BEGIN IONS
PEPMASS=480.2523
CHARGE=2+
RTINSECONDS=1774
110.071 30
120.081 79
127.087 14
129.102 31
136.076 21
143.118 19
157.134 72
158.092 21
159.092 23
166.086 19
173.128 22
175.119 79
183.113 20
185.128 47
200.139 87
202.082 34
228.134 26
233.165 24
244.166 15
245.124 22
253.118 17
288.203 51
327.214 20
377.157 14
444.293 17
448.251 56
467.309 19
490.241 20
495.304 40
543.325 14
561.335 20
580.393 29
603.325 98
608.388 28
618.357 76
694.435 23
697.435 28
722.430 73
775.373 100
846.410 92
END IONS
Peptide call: LAGDWELR
Estimated confidence: very high
Chemical formula: C43H66N12O13; Monoisotopic mass: 958.4872 Da; Mass error: +2.9 ppm; Matched intensity: 38%; Bond coverage: 5 of 7; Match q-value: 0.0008; Protein: Lipoxygenase (O3P69_003878, A0AAW0UHE3); Residues: 676-683; Taxon: Scylla paramamosain; Neutral mass: 958.490 Da; Stretches of unproven order: G3-D4, W5-E6
Peak annotations:
a(2): 157.134
y(1)-NH3: 158.092
immonium W: 159.092
y(1): 175.119
b(2): 185.128
y(2): 288.203
y(4): 603.325
y(6): 775.373
y(7): 846.410

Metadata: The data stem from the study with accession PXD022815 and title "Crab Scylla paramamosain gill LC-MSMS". Organism: Scylla paramamosain. Proteolysis: trypsin. For these measurements the instrument was Orbitrap Fusion Lumos and fragmentation was done by HCD.